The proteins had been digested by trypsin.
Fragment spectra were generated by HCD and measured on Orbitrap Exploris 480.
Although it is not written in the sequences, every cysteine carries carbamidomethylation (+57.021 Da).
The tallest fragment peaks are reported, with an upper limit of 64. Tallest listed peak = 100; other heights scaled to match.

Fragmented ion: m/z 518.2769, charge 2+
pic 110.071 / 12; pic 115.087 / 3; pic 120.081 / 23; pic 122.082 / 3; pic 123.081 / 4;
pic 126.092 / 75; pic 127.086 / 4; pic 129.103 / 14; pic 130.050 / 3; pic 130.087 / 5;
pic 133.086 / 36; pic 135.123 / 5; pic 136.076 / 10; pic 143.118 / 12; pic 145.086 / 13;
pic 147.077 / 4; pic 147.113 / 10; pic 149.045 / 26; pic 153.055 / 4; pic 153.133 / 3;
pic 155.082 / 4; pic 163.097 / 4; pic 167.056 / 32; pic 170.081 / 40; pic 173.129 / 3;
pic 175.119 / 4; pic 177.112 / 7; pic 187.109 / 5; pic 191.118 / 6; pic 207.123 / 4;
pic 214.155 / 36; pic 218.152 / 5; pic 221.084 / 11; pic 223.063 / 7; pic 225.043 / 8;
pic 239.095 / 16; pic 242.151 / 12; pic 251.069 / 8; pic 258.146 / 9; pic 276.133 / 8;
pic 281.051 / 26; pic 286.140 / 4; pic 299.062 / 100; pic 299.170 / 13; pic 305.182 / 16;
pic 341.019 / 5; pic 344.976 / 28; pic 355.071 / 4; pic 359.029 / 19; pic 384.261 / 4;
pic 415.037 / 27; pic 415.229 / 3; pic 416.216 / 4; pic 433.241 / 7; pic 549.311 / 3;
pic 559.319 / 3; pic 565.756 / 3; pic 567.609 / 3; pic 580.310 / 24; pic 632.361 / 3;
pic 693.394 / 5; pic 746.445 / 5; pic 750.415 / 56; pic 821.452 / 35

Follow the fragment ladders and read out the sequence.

The precursor at m/z 518.2769, charge 2+, has a neutral mass of 1034.539 Da.

y series from the C-terminal end, starting value H2O + H+ (19.018):
y1 147.113: +128.095 = K
y2 218.152: +71.039 = A
y3 305.182: +87.030 = S
y4 433.241: +128.059 = Q
y5 580.310: +147.069 = F
y6 693.394: +113.084 = L/I
y7 750.415: +57.021 = G
y8 821.452: +71.037 = A
What is left from the last y ion to MH+: 214.09 = a gap, perhaps D + V

These steps get as far as [214.09 Da]AGLFQSAK, leaving the gaps open. Each L may be isoleucine.

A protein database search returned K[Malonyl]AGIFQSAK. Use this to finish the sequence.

The gap of 214.09 is K[Malonyl], calculated 214.095.
Whole peptide: calculated 1034.540 Da, measured 1034.539.

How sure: 99%
Identified fragments: 120.081 -> imm. F, 129.103 -> y1-H2O+, 130.087 -> y1-NH3+, 147.113 -> y1+, 187.109 -> a1+, 218.152 -> y2+, 242.151 -> int AGI, 258.146 -> a2+, 286.140 -> b2+, 305.182 -> y3+, 415.229 -> y4-H2O+, 416.216 -> y4-NH3+, 433.241 -> y4+, 580.310 -> y5+, 693.394 -> y6+, 750.415 -> y7+, 821.452 -> y8+